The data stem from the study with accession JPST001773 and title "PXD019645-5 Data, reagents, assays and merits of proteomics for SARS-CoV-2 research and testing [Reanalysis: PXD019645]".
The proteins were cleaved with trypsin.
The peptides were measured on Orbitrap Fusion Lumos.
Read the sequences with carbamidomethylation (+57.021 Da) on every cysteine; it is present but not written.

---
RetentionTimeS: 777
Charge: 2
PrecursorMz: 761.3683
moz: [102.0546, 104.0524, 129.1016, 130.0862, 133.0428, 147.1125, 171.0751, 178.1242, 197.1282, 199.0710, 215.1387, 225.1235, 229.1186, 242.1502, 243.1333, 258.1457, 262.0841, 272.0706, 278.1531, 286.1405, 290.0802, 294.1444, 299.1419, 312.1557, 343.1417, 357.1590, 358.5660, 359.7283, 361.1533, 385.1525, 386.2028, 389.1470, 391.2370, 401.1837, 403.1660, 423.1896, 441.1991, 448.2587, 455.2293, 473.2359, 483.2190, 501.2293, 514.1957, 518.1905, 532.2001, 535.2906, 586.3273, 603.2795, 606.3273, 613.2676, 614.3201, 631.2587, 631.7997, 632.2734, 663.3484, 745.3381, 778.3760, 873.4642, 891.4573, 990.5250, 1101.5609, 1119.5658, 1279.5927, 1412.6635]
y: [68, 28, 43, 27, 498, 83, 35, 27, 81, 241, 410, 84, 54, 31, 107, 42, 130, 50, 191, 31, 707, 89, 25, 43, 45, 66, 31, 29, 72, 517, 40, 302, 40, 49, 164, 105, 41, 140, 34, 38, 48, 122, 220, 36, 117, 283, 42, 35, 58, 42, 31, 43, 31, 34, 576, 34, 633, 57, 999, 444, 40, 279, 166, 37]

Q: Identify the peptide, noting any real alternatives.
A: ELCEVLDGASGLMK
Estimated confidence: 99%

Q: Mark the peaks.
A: 102.0546 [a1]; 104.0524 [imm. M]; 129.1016 [y1-18]; 130.0862 [y1-17]; 133.0428 [imm. C(cam)]; 147.1125 [y1]; 215.1387 [a2]; 225.1235 [b2-18]; 229.1186 [EV internal]; 243.1333 [b2]; 258.1457 [SGL internal]; 262.0841 [CE-28 internal]; 272.0706 [CE-18 internal]; 278.1531 [y2]; 286.1405 [LDG internal]; 290.0802 [CE internal]; 385.1525 [b3-18]; 389.1470 [CEV internal]; 391.2370 [y3]; 403.1660 [b3]; 448.2587 [y4]; 514.1957 [b4-18]; 535.2906 [y5]; 606.3273 [y6]; 613.2676 [b5-18]; 663.3484 [y7]; 778.3760 [y8]; 891.4573 [y9]; 990.5250 [y10]; 1101.5609 [y11-18]; 1119.5658 [y11]; 1279.5927 [y12]

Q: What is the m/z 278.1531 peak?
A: Identity of m/z 278.1531: y2 - the last 2 residues (MK), charge 1+.

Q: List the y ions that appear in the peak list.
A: y1, y2, y3, y4, y5, y6, y7, y8, y9, y10, y11 and y12.